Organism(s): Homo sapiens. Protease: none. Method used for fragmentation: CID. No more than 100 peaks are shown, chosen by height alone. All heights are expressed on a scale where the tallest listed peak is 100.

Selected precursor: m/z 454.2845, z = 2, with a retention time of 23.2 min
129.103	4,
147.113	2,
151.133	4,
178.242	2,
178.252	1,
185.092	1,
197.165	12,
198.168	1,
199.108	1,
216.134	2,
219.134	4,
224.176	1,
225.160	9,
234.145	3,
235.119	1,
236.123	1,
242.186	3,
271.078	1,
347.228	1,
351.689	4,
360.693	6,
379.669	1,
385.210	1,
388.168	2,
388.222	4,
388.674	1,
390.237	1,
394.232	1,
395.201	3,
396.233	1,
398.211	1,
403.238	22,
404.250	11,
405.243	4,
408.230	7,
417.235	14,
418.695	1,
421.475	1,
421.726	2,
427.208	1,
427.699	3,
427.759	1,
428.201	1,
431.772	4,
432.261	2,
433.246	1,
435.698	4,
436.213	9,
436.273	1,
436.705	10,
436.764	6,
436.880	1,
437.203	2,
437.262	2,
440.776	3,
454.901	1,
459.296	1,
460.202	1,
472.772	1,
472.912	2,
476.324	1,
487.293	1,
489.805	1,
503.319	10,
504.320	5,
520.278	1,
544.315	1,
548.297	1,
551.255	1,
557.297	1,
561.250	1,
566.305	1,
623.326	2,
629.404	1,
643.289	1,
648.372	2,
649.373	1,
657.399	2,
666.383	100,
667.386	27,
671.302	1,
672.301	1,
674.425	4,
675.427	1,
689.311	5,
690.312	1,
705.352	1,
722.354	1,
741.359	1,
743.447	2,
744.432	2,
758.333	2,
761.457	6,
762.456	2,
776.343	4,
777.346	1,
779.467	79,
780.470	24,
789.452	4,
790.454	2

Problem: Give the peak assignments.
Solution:
129.103,y1-H2O
147.113,y1
216.134,y2-H2O
224.176,b2-H2O
225.160,b2-NH3
234.145,y2
242.186,b2
347.228,y3
388.222,b3-NH3
390.237,y7++
404.250,y4
433.246,internal-IYVG
487.293,b4-NH3
503.319,y5
504.320,y5 isotope
544.315,b5-NH3
648.372,y6-H2O
649.373,y6-H2O isotope
657.399,b6-NH3
666.383,y6
667.386,y6 isotope
674.425,b6
675.427,b6 isotope
743.447,b7-H2O
744.432,b7-NH3
761.457,b7
762.456,b7 isotope
779.467,y7
780.470,y7 isotope

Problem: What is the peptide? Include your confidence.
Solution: KIYVGLSK
Assignment confidence: 99%
Close rivals: none close

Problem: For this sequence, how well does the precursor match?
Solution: The calculated m/z is 454.2842, so the error is +0.7 ppm.

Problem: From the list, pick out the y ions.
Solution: y1, y2, y3, y4, y5, y6 and y7.

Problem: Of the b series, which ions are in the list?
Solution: b2, b6 and b7.

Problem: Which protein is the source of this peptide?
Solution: SWI/SNF-related matrix-associated actin-dependent regulator of chromatin subfamily A member 5 (SMARCA5, O60264), residues 411 to 418.